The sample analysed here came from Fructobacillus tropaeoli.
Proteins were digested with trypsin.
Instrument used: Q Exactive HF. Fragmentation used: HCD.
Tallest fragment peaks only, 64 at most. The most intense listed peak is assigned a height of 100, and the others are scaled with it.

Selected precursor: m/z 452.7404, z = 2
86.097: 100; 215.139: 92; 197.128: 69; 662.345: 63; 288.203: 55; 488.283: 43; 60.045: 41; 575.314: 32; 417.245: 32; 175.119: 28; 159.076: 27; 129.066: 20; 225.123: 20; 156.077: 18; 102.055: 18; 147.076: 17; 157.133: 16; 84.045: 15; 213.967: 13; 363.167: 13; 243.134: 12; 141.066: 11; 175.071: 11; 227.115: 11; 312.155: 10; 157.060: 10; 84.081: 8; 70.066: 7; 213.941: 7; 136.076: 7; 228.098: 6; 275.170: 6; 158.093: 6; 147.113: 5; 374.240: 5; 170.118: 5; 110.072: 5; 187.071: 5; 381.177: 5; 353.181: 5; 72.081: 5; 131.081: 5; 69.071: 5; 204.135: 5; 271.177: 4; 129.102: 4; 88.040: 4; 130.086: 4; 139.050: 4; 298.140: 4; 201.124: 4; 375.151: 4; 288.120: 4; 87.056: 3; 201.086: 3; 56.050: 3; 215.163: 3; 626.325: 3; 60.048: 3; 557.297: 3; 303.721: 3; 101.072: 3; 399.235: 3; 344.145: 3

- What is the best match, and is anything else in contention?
  ELSSAEIR (99%)

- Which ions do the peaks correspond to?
  imm. S (60.05) | imm. E-H2O (84.05) | imm. L/I (86.10) | a(1) (102.06) | int. SA-CO (131.08) | int. SA-H2O (141.07) | int. SS-CO (147.08) | int. SS-H2O (157.06) | y(1)-NH3 (158.09) | int. SA (159.08) | int. SS (175.07) | y(1) (175.12) | int. AE (201.09) | int. LS (201.12) | a(2) (215.14) | b(2)-H2O (225.12) | b(2) (243.13) | y(2)-NH3 (271.18) | int. SAE (288.12) | y(2) (288.20) | b(3)-H2O (312.16) | int. SSAE (375.15) | y(3)-H2O (399.24) | y(3) (417.25) | y(4) (488.28) | y(5) (575.31) | y(6) (662.35)

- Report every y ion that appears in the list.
  y1, y2, y3, y4, y5 and y6.

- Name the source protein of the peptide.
  Alanine--tRNA ligase (alaS, A0ABM9MYZ5), residues 3 to 10.

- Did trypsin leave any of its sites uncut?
  No missed cleavages.

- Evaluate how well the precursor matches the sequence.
  From the calculated m/z, 452.7404, an error of +0.1 ppm follows.